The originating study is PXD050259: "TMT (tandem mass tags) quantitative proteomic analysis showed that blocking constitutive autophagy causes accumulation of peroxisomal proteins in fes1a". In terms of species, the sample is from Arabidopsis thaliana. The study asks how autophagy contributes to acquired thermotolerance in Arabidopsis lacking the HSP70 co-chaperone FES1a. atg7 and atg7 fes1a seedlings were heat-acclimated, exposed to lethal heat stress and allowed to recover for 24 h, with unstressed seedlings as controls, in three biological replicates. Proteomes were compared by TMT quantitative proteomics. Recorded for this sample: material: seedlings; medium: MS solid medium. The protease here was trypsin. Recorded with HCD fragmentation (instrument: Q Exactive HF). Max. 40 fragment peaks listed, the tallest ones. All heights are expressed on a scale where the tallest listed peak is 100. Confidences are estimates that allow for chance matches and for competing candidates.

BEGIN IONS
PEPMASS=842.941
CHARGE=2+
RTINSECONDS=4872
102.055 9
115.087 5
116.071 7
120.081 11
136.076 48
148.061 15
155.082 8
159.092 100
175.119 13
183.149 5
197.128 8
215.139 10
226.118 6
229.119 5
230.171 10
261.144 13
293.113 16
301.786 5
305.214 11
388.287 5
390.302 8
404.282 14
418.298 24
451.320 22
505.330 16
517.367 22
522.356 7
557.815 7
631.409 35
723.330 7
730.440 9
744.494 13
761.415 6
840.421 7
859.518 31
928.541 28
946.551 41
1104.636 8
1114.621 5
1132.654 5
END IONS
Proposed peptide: [TMTpro]-LVNLDSWYELE
Certainty: 99%
Other possibilities: none in contention
PTMs: a TMTpro tag on the N-terminus
Calculated mass: 1683.8680 Da
Intensity explained: 68%
Cleavages seen: 8 of 10
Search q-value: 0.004
Neutral mass: 1683.867 Da
Peptide ends: one end was not made by the enzyme
Residues whose order the peaks leave open: W7-E9
Marked peaks:
| m/z | ion |
|---|---|
| 159.09 | Imm-W |
| 136.08 | Imm-Y |
| 946.55 | b6+ |
| 631.41 | b3+ |
| 859.52 | b5+ |
| 928.54 | b6-H2O+ |
| 418.30 | b1+ |
| 517.37 | b2+ |
| 293.11 | YE internal |
| 148.06 | y1+ |
| 744.49 | b4+ |
| 261.14 | y2+ |
| 305.21 | intact tag |
| 102.06 | Imm-E |
| 390.30 | a1+ |
| 1114.62 | b7-H2O+ |
| 229.12 | LD internal |